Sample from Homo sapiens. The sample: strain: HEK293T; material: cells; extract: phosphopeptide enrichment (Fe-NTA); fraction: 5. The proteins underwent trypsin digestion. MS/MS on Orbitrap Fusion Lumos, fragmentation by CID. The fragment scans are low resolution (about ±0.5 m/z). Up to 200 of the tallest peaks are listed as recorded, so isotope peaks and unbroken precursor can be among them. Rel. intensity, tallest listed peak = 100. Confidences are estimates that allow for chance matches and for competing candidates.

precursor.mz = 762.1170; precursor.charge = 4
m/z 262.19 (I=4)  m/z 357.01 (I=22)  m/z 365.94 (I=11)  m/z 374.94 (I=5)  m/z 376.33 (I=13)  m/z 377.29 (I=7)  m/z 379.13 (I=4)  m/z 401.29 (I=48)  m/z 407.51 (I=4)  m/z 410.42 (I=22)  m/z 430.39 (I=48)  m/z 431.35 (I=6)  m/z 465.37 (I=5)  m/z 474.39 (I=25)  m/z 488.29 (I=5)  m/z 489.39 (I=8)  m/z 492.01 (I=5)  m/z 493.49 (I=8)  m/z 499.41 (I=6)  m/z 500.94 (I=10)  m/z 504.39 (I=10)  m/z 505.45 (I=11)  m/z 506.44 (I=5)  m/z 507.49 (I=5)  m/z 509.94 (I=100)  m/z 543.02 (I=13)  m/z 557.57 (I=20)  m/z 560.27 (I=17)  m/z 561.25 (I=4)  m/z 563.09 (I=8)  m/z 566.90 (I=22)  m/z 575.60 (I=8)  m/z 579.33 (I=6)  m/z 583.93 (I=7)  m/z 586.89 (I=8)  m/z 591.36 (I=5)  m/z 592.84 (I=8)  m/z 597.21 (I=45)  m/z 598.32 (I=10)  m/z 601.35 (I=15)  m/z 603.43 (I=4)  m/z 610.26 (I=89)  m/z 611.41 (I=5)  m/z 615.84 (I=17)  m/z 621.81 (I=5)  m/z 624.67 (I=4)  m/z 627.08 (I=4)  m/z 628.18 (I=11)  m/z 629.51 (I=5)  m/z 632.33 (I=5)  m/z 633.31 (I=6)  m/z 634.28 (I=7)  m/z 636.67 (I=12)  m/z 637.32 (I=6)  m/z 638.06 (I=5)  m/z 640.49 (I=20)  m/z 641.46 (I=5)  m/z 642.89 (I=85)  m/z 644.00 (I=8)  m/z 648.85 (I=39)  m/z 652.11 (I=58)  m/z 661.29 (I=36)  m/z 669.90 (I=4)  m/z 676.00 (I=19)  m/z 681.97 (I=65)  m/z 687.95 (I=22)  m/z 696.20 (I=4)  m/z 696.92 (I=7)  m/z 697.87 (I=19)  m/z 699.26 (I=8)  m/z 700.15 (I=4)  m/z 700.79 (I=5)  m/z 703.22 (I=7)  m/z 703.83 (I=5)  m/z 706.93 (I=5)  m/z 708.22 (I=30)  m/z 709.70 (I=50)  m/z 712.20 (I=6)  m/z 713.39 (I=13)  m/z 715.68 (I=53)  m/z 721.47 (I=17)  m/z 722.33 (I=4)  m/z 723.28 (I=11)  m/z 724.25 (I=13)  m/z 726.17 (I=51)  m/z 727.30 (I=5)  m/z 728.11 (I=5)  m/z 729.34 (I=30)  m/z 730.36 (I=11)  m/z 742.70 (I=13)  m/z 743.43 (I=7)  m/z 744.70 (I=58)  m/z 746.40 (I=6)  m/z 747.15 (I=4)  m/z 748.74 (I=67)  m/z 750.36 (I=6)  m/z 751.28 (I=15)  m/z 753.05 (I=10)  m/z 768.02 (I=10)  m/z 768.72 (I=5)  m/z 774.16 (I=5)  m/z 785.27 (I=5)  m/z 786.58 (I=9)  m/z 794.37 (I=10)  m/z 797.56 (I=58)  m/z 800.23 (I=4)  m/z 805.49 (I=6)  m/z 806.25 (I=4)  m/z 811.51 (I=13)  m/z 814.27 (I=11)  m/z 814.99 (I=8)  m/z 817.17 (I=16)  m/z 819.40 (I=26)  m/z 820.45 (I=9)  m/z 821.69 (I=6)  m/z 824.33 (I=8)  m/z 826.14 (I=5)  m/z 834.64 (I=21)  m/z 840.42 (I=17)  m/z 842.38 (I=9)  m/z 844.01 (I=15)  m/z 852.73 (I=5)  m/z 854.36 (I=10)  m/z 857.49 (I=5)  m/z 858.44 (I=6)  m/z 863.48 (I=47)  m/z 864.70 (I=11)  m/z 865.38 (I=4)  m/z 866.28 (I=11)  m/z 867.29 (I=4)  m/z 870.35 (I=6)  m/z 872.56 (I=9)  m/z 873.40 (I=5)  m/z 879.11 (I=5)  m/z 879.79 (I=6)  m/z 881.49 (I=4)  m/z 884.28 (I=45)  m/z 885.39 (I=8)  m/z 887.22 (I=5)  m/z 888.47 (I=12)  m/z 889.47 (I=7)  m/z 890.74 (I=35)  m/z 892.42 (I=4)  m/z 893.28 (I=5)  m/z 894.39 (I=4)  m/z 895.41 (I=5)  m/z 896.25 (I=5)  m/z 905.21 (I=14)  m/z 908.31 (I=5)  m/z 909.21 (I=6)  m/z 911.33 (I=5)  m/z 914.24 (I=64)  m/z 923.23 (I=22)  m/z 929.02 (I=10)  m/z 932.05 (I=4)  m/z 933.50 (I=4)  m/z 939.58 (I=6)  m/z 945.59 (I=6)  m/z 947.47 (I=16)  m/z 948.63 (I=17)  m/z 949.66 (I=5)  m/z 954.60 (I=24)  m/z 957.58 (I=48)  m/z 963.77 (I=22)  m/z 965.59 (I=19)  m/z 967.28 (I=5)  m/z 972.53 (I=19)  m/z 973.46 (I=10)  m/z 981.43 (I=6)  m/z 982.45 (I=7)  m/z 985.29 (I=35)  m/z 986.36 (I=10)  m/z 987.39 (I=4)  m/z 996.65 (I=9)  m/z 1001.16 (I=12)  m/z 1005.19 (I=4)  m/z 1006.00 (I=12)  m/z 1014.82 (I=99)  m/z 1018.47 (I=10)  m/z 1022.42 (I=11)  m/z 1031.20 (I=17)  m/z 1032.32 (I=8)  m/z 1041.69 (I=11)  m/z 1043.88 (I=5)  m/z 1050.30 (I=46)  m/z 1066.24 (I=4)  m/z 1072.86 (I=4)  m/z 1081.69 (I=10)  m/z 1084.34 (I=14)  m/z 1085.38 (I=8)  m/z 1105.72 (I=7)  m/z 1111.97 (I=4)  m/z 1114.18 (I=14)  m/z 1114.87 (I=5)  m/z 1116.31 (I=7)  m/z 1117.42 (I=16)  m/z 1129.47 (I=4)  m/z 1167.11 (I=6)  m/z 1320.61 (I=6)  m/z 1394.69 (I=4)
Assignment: (tmt)-GTTATSAQANSTPTSVASVVTSAES(ph)PASR (0.90) / (tmt)-GTTATSAQANSTPTSVASVVTSAESPAS(ph)R (0.10)
Modified residues: a TMT 6/10/11-plex tag on the N-terminus and phosphorylation on S25
Elemental formula: C118[13C]4H207N35[15N]O52P
Calculated monoisotopic mass: 3044.4502 Da
Matched intensity: 29%
Backbone bonds with an ion: 18 of 28
Protein match: Transcriptional repressor p66-alpha (GATAD2A, Q86YP4)
Residues: 316-344
Neutral mass: 3044.439 Da
Residues the ladder does not order: G1-T3, S6-A7, P13-A17, S18-V19, P26-A27, S28-R29
Ions assigned (top candidate):
y2	262.19
y4	430.39
y4 isotope	431.35
b3	489.39
b4	560.27
b4 isotope	561.25
y5	597.21
y5 isotope	598.32
y6-H3PO4	628.18
b5	661.29
y7-H3PO4	699.26
y7-H3PO4 isotope	700.15
y6	726.17
y6 isotope	727.30
y7	797.56
b7	819.40
b7 isotope	820.45
y17++	863.48
y8-H2O	866.28
y8	884.28
y8 isotope	885.39
b17++	888.47
y18++	914.24
b8	947.47
y19++	957.58
y20-H3PO4++	965.59
y9	985.29
y21-H3PO4++	1001.16
y20++	1014.82
b9	1018.47
b20++	1031.20
y21++	1050.30
b21++	1081.69
y10	1084.34
y22++	1114.18